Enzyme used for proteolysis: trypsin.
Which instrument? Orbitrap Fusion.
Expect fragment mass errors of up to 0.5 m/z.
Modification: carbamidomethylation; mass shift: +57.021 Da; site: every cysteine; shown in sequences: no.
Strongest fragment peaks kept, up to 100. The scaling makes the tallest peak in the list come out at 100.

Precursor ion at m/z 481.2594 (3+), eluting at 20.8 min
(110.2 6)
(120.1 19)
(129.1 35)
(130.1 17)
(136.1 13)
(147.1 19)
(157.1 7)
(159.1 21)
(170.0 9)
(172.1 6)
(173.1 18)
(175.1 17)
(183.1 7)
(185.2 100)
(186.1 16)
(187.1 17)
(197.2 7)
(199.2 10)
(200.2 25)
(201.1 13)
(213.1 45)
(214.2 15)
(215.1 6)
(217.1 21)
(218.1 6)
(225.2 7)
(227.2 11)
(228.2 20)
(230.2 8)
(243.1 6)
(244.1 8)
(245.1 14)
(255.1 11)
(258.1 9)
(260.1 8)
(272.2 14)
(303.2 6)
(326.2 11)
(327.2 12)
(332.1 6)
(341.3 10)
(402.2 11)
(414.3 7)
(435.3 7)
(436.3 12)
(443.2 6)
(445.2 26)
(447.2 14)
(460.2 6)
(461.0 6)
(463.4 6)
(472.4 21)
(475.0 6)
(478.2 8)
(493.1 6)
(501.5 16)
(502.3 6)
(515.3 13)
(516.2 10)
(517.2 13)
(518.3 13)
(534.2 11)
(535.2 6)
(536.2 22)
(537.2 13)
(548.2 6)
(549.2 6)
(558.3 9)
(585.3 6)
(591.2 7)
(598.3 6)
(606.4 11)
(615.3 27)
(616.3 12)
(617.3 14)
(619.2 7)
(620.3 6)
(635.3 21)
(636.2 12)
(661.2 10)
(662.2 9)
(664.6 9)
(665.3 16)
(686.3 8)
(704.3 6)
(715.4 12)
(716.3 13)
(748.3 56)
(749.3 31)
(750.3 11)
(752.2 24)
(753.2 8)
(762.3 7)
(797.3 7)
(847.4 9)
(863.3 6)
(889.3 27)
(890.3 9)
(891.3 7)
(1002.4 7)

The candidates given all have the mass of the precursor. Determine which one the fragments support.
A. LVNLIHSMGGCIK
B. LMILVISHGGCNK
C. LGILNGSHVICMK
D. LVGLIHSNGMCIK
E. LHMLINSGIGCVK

Option A. b and y ions matched in the spectrum: 14 for A, 7 for B, 4 for C, 6 for D and 5 for E.

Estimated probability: 99%
Peak assignments:
a2	185.2
b2	213.1
y1-18	129.1
y11(2+)	615.3
y8(2+)	445.2
y7	752.2
y1	147.1
y6	665.3
y5-17	517.2
b3	327.2
y5	534.2
y3-18	402.2
y10(2+)	558.3
y7 M+1	753.2
y2	260.1
y9	1002.4
y4-17	460.2
y2-17	243.1